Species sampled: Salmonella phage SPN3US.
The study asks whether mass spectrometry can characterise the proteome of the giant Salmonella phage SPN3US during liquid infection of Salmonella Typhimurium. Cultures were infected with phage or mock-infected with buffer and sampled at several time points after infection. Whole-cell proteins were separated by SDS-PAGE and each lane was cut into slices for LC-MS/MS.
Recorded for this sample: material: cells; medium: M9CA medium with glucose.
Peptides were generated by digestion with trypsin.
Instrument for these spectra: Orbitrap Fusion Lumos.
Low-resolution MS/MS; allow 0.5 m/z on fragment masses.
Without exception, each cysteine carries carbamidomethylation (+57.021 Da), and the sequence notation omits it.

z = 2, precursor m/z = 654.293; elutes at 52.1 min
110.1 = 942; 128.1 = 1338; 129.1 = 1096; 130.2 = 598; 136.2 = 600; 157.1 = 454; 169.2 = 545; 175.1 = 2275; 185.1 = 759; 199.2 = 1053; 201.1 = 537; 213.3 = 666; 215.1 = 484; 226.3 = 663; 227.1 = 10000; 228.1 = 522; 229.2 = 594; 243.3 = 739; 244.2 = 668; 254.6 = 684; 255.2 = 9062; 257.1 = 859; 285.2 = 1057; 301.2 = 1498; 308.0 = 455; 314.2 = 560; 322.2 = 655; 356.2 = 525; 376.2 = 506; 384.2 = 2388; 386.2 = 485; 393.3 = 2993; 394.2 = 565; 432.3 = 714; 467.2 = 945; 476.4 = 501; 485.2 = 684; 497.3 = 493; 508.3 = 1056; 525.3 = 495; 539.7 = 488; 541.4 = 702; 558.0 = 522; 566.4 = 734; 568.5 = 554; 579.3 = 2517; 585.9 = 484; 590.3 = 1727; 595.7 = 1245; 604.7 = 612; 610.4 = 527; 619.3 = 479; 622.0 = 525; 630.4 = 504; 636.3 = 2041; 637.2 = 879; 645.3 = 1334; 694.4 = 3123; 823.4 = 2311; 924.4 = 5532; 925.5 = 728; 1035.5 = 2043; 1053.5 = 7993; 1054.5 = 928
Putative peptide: [+26.0157]-VEETEDADAFR (prob. 0.80)
Ions assigned: 227.1 [a2], 255.2 [b2], 1053.5 [y9], 924.4 [y8], 694.4 [y6], 393.3 [y3], 579.3 [y5], 384.2 [b3], 823.4 [y7], 175.1 [y1], 1035.5 [y9-18], 645.3 [precursor-18^2], 508.3 [y4], 467.2 [b4-18], 1054.5 [y9+i], 925.5 [y8+i], 485.2 [b4], 322.2 [y2], 394.2 [y3+i], 356.2 [a3], 376.2 [y3-17], 157.1 [y1-18]